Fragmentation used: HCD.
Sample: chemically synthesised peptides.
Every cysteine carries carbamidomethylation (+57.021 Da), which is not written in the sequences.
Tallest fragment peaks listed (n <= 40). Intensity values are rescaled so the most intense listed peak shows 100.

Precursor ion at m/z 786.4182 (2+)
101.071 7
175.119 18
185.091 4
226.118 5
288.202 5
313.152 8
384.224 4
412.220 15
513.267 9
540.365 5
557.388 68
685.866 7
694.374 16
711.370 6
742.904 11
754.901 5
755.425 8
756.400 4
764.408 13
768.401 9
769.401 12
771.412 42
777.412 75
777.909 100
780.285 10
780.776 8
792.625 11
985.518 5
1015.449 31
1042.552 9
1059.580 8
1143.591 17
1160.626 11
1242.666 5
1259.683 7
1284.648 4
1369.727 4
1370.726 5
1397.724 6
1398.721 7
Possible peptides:
1. SPQVTGGSWDLRIR 99%
Calculated mass: 1570.8216 Da
Precursor mass error: +0.2 ppm
Measured neutral mass: 1570.822 Da
Residues whose order the peaks leave open: G6-D10, L11-R12
Matched peaks: 777.909 = precursor-NH3++ | 777.412 = precursor-H2O++ | 557.388 = y4 | 1015.449 = b10 | 175.119 = y1 | 1143.591 = y10-NH3 | 694.374 = y12++ | 412.220 = b4 | 742.904 = y13++ | 1160.626 = y10 | 513.267 = b5 | 1042.552 = y9-NH3 | 1059.580 = y9 | 313.152 = b3 | 101.071 = imm(Q) | 685.866 = y12-NH3++ | 1398.721 = b13 isotope | 1259.683 = y11 | 1397.724 = b13 | 1242.666 = y11-NH3 | 540.365 = y4-NH3 | 288.202 = y2 | 985.518 = y8-NH3 | 226.118 = int(PQ) | 1370.726 = y12-NH3 | 384.224 = a4 | 1369.727 = y12-H2O | 1284.648 = b12 | 185.091 = b2